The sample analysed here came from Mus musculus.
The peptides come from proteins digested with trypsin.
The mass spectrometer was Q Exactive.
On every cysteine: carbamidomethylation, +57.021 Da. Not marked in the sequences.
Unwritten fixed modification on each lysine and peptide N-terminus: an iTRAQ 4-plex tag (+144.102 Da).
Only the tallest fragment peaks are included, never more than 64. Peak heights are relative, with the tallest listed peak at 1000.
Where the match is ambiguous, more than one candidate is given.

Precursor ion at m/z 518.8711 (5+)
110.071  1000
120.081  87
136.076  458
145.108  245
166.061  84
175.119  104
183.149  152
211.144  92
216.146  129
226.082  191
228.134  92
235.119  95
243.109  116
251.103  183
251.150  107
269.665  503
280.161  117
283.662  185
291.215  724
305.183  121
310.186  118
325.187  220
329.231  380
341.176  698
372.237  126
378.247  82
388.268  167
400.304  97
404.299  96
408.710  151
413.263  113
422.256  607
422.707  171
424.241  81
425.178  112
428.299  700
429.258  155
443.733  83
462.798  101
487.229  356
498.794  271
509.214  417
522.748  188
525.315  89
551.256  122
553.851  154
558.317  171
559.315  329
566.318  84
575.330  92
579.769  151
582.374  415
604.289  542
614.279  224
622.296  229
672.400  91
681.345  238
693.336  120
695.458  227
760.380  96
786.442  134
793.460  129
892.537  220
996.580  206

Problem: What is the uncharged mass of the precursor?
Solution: By the relation M = (m/z − 1.00728) × 5, M is 2589.319 Da.

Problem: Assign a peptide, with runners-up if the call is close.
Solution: VQGHDYEAGGSVIHPLNLHMK
Posterior probability: 90%
Competing matches: none found

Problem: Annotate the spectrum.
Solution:
110.071: Imm-H
136.076: Imm-Y
145.108: tag ion
183.149: internal-PL-CO
211.144: internal-PL
228.134: internal-LN
235.119: internal-HP
251.150: internal-IH
280.161: y3^2
283.662: b4^2
291.215: y1
325.187: internal-PLN
341.176: b5^2
372.237: b2
422.256: y2
422.707: b6^2
429.258: b3
487.229: b7^2
498.794: y7^2
522.748: b8^2
551.256: b9^2
559.315: y3
566.318: b4
575.330: internal-PLNLH
579.769: b10^2
614.279: b11-H2O^2
672.400: y4
681.345: b5
786.442: y5
996.580: y7

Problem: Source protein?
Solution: Prenylcysteine oxidase 1 (Pcyox1, Q9CQF9), residues 80 to 100.

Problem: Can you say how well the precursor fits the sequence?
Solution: Expected m/z 518.8746; deviation -6.7 ppm.

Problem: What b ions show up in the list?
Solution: b2, b3, b4, b5, b6, b7, b8, b9 and b10.